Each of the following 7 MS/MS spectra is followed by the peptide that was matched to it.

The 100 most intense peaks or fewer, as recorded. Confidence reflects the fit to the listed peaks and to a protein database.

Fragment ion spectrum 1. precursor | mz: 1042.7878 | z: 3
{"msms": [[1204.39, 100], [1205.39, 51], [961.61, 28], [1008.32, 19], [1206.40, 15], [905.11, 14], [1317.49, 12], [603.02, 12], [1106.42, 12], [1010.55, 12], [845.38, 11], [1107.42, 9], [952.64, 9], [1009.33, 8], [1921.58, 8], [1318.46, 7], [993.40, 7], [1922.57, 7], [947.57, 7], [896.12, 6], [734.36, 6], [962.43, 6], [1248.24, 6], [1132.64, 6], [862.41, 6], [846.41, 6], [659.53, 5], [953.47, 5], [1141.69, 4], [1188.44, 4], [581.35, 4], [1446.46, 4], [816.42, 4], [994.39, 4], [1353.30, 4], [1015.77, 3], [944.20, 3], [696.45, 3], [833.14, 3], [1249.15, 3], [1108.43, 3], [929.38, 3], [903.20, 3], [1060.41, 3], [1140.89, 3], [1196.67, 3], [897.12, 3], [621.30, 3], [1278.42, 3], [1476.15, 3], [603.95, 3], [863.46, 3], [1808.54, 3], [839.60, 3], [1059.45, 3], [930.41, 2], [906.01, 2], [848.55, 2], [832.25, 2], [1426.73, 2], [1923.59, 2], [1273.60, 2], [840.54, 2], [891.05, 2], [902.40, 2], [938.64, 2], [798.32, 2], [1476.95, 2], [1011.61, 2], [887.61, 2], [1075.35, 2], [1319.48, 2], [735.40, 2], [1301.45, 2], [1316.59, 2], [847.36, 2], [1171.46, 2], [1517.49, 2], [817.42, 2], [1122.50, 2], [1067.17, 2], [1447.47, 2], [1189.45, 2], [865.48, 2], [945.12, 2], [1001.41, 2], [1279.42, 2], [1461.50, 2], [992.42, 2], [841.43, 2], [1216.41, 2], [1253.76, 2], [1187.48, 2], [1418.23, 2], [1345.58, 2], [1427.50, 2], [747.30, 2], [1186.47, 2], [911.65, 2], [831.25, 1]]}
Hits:
1. KC(mmts)EDVLQMLGDQSDAELPVYC(mmts)DSGYVR isolated at M+1 [99%]
Backbone bonds with an ion: 15 of 26; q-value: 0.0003; Species: Bemisia tabaci; Observed mass: 3125.342 Da (M+1 peak); Order taken from the database: K1-V5, G10-D11, Q12-A15, P18-V19, S23-Y25
Fragment assignments: 1204.39: y10+, 1205.39: y10+ 13C, 961.61: b17++, 1008.32: y8+, 905.11: b16++, 1317.49: y11+, 603.02: y10++ or b5-H2O+, 1106.42: b9+, 1010.55: y18++, 845.38: y7+, 952.64: b17-H2O++, 1009.33: y8+ 13C, 1318.46: y11+ 13C, 993.40: b8+, 734.36: b6+, 862.41: b7+, 846.41: y7+ 13C, 581.35: y5+, 1446.46: y12+, 994.39: b8+ 13C, 696.45: y6+, 1196.67: y21++, 621.30: b5+, 1278.42: b11+, 1476.15: b26++, 863.46: b7+ 13C, 1059.45: b19++, 1426.73: b25++, 735.40: b6+ 13C, 1447.47: y12+ 13C, 1279.42: b11+ 13C

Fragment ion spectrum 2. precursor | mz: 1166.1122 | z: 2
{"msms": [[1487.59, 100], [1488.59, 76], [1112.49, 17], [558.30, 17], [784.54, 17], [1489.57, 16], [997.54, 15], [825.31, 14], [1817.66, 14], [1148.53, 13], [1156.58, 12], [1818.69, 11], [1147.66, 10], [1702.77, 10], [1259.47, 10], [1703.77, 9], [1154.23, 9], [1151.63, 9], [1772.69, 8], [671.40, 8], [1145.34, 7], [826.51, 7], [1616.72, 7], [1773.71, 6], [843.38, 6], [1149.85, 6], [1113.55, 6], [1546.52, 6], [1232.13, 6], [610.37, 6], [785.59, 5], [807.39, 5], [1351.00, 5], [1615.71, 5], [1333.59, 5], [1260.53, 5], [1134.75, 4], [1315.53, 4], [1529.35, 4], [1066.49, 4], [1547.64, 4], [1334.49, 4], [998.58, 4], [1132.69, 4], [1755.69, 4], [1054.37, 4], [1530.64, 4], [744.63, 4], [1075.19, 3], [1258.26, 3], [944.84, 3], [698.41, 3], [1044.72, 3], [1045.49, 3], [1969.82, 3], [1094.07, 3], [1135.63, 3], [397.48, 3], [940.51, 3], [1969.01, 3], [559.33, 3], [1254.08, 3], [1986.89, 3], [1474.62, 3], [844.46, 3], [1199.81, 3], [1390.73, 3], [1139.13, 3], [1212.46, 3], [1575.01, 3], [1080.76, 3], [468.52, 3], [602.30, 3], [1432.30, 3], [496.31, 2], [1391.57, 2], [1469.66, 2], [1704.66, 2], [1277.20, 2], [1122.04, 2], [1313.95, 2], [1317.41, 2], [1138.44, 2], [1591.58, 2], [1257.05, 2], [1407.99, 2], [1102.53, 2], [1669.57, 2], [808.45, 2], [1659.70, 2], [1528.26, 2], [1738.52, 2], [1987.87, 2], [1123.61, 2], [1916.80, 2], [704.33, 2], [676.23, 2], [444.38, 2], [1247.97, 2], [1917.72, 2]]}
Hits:
1. QITAVDSQPMFDGGVLINVLGR isolated at M+1 [98%]
Backbone bonds with an ion: 12 of 21; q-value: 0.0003; Species: Bemisia tabaci; Observed mass: 2330.210 Da (M+1 peak); Order taken from the database: Q1-A4, P9-M10, G13-V15, V19-R22
Fragment assignments: 1487.59: y14+, 1488.59: y14+ 13C, 1112.49: y11+, 558.30: y5+, 784.54: y7+, 997.54: y10+, 825.31: b8-H2O+, 1817.66: y17+, 1156.58: p-H2O++, 1818.69: y17+ 13C, 1702.77: y16+, 1259.47: y12+, 1703.77: y16+ 13C, 1772.69: b17+, 671.40: y6+, 1773.71: b17+ 13C, 843.38: b8+, 1113.55: y11+ 13C, 1546.52: b15+, 785.59: y7+ 13C, 1615.71: y15+, 1333.59: b12+, 1260.53: y12+ 13C, 1315.53: b12-H2O+, 1547.64: b15+ 13C, 1334.49: b12+ 13C, 998.58: y10+ 13C, 1755.69: b17-NH3+, 1054.37: b10-NH3+, 559.33: y5+ 13C, 844.46: b8+ 13C, 1469.66: y14-H2O+, 1659.70: b16+, 1916.80: y18+, 444.38: y4+, 1917.72: y18+ 13C

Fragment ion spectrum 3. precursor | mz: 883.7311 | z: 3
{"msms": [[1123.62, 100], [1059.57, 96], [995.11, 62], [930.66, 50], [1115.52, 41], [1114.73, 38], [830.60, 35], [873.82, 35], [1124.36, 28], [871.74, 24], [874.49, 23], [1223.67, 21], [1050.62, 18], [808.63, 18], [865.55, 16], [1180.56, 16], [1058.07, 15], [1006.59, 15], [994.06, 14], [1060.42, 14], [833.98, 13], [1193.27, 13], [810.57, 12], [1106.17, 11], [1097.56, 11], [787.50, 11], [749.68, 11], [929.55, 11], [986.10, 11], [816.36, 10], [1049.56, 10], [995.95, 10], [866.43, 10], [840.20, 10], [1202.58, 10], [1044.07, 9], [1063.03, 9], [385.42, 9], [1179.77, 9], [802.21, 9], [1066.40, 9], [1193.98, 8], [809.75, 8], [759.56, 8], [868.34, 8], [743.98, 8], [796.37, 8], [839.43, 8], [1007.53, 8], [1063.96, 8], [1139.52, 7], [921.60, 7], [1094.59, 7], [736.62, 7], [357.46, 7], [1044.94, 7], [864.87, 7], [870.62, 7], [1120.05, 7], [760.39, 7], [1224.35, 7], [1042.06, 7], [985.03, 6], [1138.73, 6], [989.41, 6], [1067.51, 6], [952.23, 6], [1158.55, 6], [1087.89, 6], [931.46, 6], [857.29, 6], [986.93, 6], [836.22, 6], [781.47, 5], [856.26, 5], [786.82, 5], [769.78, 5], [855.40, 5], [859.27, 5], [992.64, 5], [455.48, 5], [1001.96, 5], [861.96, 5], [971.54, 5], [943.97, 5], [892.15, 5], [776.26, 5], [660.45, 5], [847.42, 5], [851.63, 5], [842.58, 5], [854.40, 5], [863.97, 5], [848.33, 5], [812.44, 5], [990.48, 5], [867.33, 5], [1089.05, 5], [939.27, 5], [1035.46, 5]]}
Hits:
1. SDSIQEELSSTYDDSHLC(mmts)HPLII isolated at M+1 [99%]
Backbone bonds with an ion: 9 of 22; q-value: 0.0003; Species: Bemisia tabaci; Observed mass: 2648.171 Da (M+1 peak); Order taken from the database: S1-D2, S3-I4, S10-H19, P20-L21
Fragment assignments: 1123.62: y19++, 1059.57: y18++, 995.11: y17++, 930.66: y16++, 1114.73: y19-H2O++, 830.60: y14++, 873.82: y15++, 1223.67: y21++, 1050.62: y18-H2O++, 1097.56: b19++, 749.68: y19+++, 986.10: y17-H2O++, 816.36: y21+++, 1202.58: b21++, 802.21: b21+++, 989.41: b9+, 990.48: b9+ 13C

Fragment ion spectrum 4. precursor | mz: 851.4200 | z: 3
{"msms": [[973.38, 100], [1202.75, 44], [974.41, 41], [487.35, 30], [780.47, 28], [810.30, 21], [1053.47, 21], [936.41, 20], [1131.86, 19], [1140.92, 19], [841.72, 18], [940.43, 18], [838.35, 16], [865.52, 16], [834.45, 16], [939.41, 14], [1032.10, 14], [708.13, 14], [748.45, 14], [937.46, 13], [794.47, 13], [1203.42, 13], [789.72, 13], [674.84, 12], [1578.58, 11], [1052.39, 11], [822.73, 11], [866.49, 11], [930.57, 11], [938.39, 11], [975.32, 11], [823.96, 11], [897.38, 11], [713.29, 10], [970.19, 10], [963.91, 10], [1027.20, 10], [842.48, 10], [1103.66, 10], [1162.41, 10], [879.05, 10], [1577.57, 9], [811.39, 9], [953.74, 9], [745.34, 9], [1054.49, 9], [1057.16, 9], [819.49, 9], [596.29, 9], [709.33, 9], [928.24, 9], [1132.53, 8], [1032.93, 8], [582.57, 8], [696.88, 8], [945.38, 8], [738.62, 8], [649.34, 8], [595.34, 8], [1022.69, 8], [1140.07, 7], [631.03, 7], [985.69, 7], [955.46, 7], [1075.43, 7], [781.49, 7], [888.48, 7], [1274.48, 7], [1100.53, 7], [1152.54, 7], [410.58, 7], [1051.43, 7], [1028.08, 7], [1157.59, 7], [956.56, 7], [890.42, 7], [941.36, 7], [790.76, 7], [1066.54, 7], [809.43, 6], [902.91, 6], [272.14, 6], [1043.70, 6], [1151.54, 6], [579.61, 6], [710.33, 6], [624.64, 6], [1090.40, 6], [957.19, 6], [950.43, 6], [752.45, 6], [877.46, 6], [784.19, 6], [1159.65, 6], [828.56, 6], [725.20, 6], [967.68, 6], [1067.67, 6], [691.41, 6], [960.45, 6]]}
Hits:
1. LIDEPLLAAYC(mmts)VTEPGAGSDVSGVK isolated at M+2 [90%]
Backbone bonds with an ion: 11 of 24; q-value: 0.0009; Species: Bemisia tabaci; Observed mass: 2551.238 Da (M+2 peak); Order taken from the database: D3-L7, Y10-V12, T13-E14, S19-V24
Fragment assignments: 973.38: y11+, 1202.75: b24++, 974.41: y11+ 13C, 487.35: y11++, 780.47: b14-H2O++, 936.41: b9+, 838.35: b15++, 865.52: b8+, 834.45: y17-H2O++, 748.45: y8+, 937.46: b9+ 13C, 794.47: b7+, 1203.42: y13+, 789.72: b14++, 1578.58: b14+ 13C, 930.57: b18++, 1162.41: y23++, 879.05: y18++, 1577.57: b14+, 819.49: y9+, 955.46: y11-H2O+, 691.41: y7+

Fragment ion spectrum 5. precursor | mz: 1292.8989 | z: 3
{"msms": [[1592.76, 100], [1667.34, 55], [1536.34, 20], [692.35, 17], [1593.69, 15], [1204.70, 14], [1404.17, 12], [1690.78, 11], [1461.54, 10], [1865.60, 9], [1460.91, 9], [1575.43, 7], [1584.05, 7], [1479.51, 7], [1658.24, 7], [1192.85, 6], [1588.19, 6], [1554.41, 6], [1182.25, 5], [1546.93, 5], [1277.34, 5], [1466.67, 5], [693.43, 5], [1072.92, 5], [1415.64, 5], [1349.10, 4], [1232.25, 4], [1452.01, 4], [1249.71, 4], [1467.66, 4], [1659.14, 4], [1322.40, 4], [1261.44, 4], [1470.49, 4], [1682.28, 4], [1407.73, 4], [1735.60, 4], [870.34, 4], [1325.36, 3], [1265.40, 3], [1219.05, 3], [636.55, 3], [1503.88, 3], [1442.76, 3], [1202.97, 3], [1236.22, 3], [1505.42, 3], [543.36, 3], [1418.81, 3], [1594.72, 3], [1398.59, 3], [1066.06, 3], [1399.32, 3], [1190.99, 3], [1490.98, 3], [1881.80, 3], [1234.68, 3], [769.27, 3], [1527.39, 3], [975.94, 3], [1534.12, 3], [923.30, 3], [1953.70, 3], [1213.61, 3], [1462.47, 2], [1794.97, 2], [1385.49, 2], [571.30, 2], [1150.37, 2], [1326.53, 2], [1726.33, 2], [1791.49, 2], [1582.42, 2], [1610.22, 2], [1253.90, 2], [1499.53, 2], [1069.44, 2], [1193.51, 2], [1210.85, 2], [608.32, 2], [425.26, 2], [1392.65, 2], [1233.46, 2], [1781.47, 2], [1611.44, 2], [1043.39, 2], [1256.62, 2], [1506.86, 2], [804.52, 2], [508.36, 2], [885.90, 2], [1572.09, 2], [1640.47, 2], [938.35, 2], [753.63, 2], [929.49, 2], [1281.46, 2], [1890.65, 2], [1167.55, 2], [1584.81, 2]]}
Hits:
1. SVQDLPEWNYDGSSC(mmts)YQSQGSNSDTYLIPVAMFK isolated at M+1 [90%]
Backbone bonds with an ion: 11 of 33; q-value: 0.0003; Species: Bemisia tabaci; Observed mass: 3875.675 Da (M+1 peak); Order taken from the database: S1-L5, P6-W8, N9-Y10, D11-G12, S14-D24, T25-L27, P29-V30, A31-M32
Fragment assignments: 1592.76: b28++, 1667.34: y29++, 1536.34: b27++, 1404.17: b12+ or y25++, 1690.78: b30++, 1461.54: y26++, 1865.60: b33++, 1192.85: y21++, 1182.25: y10+, 1232.25: b10+, 1322.40: y24++, 1236.22: y22++, 1791.49: b32++

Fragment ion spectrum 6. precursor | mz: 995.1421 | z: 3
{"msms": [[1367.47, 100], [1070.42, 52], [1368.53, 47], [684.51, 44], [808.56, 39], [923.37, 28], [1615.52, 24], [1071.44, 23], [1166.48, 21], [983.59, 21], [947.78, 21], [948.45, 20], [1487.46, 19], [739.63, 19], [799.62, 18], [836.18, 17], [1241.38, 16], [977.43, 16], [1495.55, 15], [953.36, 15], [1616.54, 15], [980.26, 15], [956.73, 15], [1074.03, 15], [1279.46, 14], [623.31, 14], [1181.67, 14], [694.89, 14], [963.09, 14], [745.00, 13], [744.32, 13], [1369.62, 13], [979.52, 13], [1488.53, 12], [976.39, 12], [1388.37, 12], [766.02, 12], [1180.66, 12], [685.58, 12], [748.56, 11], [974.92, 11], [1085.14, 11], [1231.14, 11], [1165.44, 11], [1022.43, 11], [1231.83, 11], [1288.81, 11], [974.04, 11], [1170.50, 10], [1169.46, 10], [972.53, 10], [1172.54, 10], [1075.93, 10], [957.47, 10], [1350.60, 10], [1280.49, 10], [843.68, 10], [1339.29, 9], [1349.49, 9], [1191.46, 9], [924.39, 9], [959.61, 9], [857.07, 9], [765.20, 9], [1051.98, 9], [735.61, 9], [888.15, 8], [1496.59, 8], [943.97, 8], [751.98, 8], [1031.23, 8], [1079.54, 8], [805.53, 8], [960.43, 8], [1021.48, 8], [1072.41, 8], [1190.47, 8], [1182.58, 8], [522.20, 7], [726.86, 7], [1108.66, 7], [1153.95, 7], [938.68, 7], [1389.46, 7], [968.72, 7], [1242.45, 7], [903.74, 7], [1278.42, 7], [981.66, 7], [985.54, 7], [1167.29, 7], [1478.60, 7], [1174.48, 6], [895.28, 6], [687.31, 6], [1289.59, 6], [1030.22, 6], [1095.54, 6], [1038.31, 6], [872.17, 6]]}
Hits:
1. LEAGGGVHGNEGYFVQPTVFSNVTDTMR isolated at M+1 [98%]
Backbone bonds with an ion: 14 of 27; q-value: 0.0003; Species: Bemisia tabaci; Observed mass: 2982.404 Da (M+1 peak); Order taken from the database: L1-E11, G12-Y13, N22-V23, M27-R28
Fragment assignments: 1367.47: y12+, 1070.42: y9+, 1368.53: y12+ 13C, 684.51: y12++, 808.56: b16++, 923.37: y8+, 1615.52: b16+, 1071.44: y9+ 13C, 1487.46: b15+, 836.18: y7+, 1241.38: b13+, 1495.55: y13+, 1616.54: b16+ 13C, 956.73: b19++, 1074.03: b21++, 623.31: y5+, 694.89: b14++, 744.32: b15++, 1488.53: b15+ 13C, 1388.37: b14+, 1180.66: b23++, 1231.14: b24++, 1288.81: b25++, 1169.46: y10+, 1339.29: b26++, 1349.49: y12-H2O+, 924.39: y8+ 13C, 857.07: b17++, 1496.59: y13+ 13C, 522.20: y4+, 1389.46: b14+ 13C, 1242.45: b13+ 13C, 981.66: y17++, 1478.60: y13-NH3+, 1030.22: b20++

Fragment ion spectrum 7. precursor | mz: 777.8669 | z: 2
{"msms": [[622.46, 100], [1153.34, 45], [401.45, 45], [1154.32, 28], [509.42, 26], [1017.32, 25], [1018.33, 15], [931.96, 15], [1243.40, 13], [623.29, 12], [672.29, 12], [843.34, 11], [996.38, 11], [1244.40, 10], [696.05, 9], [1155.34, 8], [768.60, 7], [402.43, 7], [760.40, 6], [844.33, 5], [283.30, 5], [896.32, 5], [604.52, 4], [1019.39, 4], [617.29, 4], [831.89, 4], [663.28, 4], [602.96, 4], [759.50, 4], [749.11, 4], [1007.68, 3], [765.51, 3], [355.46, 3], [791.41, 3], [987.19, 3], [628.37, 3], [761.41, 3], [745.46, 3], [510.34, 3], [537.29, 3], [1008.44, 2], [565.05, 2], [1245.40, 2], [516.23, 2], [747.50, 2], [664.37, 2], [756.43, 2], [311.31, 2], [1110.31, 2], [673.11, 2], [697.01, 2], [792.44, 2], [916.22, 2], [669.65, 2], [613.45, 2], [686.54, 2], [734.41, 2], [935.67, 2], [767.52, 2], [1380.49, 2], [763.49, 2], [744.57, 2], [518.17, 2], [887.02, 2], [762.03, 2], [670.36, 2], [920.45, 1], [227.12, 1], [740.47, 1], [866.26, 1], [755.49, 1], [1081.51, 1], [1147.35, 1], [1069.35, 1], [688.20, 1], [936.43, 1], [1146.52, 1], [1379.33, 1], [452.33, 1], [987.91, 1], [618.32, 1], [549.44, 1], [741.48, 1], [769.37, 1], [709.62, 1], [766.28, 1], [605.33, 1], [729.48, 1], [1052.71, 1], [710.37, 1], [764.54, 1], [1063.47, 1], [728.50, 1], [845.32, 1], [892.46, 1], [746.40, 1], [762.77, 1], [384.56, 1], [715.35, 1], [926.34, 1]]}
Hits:
1. YFPEPEKFDPER isolated at M+1 [99%]
Backbone bonds with an ion: 7 of 11; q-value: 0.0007; Observed mass: 1553.719 Da (M+1 peak); Order taken from the database: P3-E4, P5-E6, P10-R12
Fragment assignments: 622.46: y10++, 1153.34: b9+, 401.45: y3+, 1154.32: b9+ 13C, 509.42: y8++, 1017.32: y8+, 1018.33: y8+ 13C, 1243.40: y10+, 1244.40: y10+ 13C, 696.05: y11++, 402.43: y3+ 13C, 663.28: y5+, 791.41: y6+, 537.29: b4+, 516.23: y4+, 664.37: y5+ 13C, 792.44: y6+ 13C

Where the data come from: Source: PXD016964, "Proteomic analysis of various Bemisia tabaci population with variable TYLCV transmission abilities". Source species: Bemisia tabaci. Sample details: material: whole adult insects; medium: cotton seedlings. The enzyme used for digestion was trypsin. The data come from LTQ Orbitrap Velos. The fragment scans are low resolution (about ±0.5 m/z).